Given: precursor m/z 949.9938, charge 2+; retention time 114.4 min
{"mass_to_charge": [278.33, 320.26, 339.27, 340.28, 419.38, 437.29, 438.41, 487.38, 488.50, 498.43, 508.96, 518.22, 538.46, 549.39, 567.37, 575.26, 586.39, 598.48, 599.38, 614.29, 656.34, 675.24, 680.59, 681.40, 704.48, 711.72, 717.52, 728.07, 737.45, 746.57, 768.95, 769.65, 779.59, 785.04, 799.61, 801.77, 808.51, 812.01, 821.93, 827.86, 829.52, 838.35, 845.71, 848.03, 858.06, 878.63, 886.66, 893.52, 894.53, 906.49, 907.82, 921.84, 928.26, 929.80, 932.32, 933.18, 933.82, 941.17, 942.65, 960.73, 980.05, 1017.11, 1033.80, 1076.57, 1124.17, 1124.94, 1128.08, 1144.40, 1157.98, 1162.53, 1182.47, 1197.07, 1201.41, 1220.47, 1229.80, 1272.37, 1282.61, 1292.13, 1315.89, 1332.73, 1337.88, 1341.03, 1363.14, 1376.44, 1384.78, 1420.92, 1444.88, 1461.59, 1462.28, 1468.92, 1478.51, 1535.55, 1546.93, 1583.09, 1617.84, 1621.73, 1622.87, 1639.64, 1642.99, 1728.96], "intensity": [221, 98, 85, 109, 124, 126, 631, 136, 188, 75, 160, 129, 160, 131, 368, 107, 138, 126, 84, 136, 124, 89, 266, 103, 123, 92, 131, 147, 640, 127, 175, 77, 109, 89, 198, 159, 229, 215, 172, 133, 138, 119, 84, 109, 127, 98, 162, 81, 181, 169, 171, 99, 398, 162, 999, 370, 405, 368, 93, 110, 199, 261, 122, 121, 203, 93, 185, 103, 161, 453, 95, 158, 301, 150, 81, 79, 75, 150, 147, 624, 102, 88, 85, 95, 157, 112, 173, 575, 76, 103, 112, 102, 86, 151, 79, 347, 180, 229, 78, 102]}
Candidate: ETC[Carbamidomethyl]LITFLLAGIEC[Carbamidomethyl]PR[Label:13C(6)] (secure)
Formula: C77[13C]6H137N21O25S2
Organism: Mus musculus
Observed mass: 1897.973 Da
What each peak is:
| m/z | ion |
|---|---|
| 737.45 | y6+ |
| 438.41 | y3+ |
| 1332.73 | b12+ |
| 1461.59 | b13+ |
| 1162.53 | b10+ |
| 567.37 | y4+ |
| 941.17 | precursor-H2O++ |
| 1621.73 | b14+ |
| 680.59 | y5+ |
| 808.51 | y7+ |
| 278.33 | y2+ |
| 1622.87 | b14+ 13C |
| 549.39 | y4-H2O+ |
| 681.40 | y5+ 13C |
| 1282.61 | y11+ |

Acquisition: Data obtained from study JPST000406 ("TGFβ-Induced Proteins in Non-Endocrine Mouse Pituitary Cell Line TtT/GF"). Biological source: Mus musculus. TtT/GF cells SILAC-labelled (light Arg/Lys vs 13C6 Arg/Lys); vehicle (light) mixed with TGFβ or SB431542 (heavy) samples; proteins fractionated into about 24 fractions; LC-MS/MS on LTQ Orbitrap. Conditions of this sample: strain: TtT/GF; material: cultured cells; silac mix: vehicle (light) and SB431542 TGFβ receptor I inhibitor (heavy); fraction: fraction 4. The protease here was trypsin. The instrument was LTQ Orbitrap. Expect fragment mass errors of up to 0.5 m/z.